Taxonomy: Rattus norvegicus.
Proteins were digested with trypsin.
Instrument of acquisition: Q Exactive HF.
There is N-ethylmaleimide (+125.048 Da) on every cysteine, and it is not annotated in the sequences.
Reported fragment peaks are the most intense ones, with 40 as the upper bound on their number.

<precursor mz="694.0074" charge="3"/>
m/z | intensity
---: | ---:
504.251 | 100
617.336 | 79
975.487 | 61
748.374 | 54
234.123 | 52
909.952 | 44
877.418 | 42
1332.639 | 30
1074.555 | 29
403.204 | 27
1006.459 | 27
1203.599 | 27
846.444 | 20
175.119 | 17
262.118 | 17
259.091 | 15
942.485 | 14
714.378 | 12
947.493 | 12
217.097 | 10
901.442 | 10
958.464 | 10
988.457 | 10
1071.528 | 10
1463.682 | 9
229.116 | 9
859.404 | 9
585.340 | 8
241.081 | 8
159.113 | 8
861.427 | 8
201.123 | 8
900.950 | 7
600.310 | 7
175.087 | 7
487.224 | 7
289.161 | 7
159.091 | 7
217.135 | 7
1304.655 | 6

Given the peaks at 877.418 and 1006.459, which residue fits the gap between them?
Difference 129.041, in line with glutamate (E) (residue mass 129.043).

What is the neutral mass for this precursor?
Neutral mass: 2079.000 Da; formula: (m/z − 1.00728) × 3.

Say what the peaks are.
* 504.25 = y(4)
* 617.34 = y(5)
* 975.49 = b(8)
* 748.37 = y(6)
* 234.12 = a(2)
* 909.95 = y(15)(2+)
* 877.42 = y(7)
* 1332.64 = b(11)
* 1074.56 = b(9)
* 403.20 = y(3)
* 1006.46 = y(8)
* 1203.60 = b(10)
* 846.44 = b(7)
* 175.12 = y(1)
* 262.12 = b(2)
* 259.09 = int. EE
* 947.49 = a(8)
* 901.44 = y(15)-17(2+)
* 958.46 = b(8)-17
* 988.46 = y(8)-18
* 1463.68 = b(12)
* 229.12 = int. ID
* 859.40 = y(7)-18
* 241.08 = int. EE-18
* 201.12 = int. SL
* 900.95 = y(15)-18(2+)
* 600.31 = y(5)-17
* 487.22 = y(4)-17
* 289.16 = y(2)

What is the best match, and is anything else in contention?
#1 NFSLRIDEVEEMLTNNR (high, 99%)

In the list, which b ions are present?
b2, b7, b8, b9, b10, b11 and b12.